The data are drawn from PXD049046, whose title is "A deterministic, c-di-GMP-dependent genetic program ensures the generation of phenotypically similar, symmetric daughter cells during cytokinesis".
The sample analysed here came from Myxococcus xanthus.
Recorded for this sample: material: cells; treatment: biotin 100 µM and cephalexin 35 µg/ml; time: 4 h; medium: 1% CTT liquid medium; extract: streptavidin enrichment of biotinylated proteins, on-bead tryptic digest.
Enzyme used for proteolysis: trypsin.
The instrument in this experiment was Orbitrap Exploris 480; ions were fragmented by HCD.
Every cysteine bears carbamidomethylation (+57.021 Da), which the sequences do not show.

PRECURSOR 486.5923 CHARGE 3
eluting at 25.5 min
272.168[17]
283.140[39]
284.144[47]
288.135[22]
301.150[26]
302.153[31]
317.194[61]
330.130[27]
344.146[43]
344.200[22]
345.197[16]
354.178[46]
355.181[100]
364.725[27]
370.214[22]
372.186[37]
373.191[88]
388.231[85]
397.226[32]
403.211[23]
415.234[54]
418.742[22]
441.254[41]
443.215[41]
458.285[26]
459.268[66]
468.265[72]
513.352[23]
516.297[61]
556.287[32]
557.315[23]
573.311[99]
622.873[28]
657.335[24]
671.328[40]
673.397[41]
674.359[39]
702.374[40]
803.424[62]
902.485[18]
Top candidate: IDDVLDLTNAAAAR - 99%
Mods: none | Chemical formula: C61H104N18O23 | Precursor mass error: +2.0 ppm | Matched intensity: 32% | Backbone bonds with an ion: 8 of 13 | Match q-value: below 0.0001 | Residues whose order the peaks leave open: I1-D3, L5-D6, A12-R14
Assigned peaks:
317.194	y3
388.231	y4
459.268	y5
573.311	y6
674.359	y7
344.146	b3
443.215	b4
671.328	b6
657.335	y7-NH3
330.130	DDV internal